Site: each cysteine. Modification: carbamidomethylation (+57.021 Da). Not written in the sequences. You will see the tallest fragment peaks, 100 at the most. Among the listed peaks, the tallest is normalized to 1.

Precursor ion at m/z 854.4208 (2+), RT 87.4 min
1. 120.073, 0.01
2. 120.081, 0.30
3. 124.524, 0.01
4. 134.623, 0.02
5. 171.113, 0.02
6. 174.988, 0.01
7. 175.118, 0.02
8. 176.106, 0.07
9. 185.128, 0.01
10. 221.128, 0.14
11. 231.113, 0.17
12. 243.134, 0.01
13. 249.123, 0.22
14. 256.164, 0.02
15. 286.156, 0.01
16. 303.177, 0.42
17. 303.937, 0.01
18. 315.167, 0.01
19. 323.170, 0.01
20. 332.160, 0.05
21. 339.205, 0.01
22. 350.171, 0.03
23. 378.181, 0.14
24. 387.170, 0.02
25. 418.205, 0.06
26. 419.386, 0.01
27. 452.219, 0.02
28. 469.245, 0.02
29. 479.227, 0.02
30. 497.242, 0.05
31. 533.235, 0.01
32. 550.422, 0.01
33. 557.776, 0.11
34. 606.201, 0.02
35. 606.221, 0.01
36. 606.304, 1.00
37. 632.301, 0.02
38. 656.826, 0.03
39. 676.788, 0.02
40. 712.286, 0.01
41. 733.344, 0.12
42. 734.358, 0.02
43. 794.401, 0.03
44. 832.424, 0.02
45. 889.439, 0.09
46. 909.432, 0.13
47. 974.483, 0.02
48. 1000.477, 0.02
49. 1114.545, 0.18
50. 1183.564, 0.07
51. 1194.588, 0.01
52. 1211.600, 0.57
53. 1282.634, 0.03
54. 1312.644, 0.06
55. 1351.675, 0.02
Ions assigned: 175.118 = y1 +R; 303.177 = y2 +Q; 418.205 = y3 +D; 533.235 = y4 +D; 632.301 = y5 +V; 733.344 = y6 +T; 832.424 = y7 +V; 889.439 = y8 +G; 1114.545 = y10 +PQ; 557.776 = y10^2; 1211.600 = y11 +P; 606.304 = y11^2; 1312.644 = y12 +T; 656.826 = y12^2; 249.123 = b2 +FT; 497.242 = b4 +FT; 286.156 = y2-NH3; 1000.477 = y9-NH3; 1194.588 = y11-NH3; 231.113 = b2-H2O; 378.181 = b3-H2O; 479.227 = b4-H2O; 221.128 = a2; 469.245 = a4; 323.170 = internal-PPQ; 332.160 = internal-TFT-H2O; 350.171 = internal-TFT; 120.081 = imm(F)
Sequence: FTFTPPQGVTVDDQR (very high)
Share of listed intensity explained: 85%
Backbone bonds with an ion: 12 of 14
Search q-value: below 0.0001
Protein match: Outer-membrane lipoprotein carrier protein (lolA, P61318)
Location: 188-202
Taxon: Escherichia coli
Measured neutral mass: 1706.827 Da
Stretches of unproven order: F1-T2, P6-Q7

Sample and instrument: Species listed for the study: Escherichia coli and Bacillus subtilis subsp. subtilis 6051-HGW. Cell pellets lysed in SDS/DTT buffer at 95 °C, FASP tryptic digestion; 400-800 ng peptides on C18 precolumn and 50 cm PepMap C18 column, 140 min gradient, Q Exactive Plus, MS1 resolution 70,000, data-dependent MS/MS. The sample: strain: K12; material: cells; medium: M9 minimal medium with glucose; treatment: glucose-2-13C labeling; dose: 0% 13C2 glucose (natural abundance). Proteins were digested with trypsin. The measurements used Q Exactive Plus as the mass spectrometer and HCD for fragmentation.